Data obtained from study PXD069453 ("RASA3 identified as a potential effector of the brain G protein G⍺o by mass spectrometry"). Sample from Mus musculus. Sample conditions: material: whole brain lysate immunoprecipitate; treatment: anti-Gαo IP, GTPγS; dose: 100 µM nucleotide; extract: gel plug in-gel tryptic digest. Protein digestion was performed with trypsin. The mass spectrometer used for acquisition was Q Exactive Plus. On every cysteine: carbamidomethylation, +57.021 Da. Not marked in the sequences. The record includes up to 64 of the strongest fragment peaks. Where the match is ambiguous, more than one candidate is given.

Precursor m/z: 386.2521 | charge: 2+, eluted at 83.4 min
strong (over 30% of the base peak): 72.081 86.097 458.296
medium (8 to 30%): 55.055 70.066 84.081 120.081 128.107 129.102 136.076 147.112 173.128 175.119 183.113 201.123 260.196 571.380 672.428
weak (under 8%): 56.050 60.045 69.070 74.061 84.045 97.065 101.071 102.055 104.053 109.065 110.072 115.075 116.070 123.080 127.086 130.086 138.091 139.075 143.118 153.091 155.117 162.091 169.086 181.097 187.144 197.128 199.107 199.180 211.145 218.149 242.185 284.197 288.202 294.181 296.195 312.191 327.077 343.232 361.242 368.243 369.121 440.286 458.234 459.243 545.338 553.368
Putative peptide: VTLPTIK
Match probability: 0.99
Other contenders: none close
Modified residues: none
Chemical formula: C36H66N8O10
Precursor error: -0.7 ppm
Protein match: Serine/threonine-protein kinase MARK1 (Mark1, Q8VHJ5)
Fragment annotation:
  147.112 y1
  260.196 y2
  361.242 y3
  458.296 y4
  571.380 y5
  672.428 y6
  201.123 b2
  129.102 y1-H2O
  130.086 y1-NH3
  242.185 y2-H2O
  343.232 y3-H2O
  440.286 y4-H2O
  553.368 y5-H2O
  183.113 b2-H2O
  296.195 b3-H2O
  173.128 a2
  181.097 int. PT-H2O
  199.107 int. PT
  211.145 int. LP
  294.181 int. TLP-H2O
  312.191 int. TLP
  70.066 Imm-P
  72.081 Imm-V
  74.061 Imm-T
  84.081 Imm-K-NH3
  86.097 Imm-L/I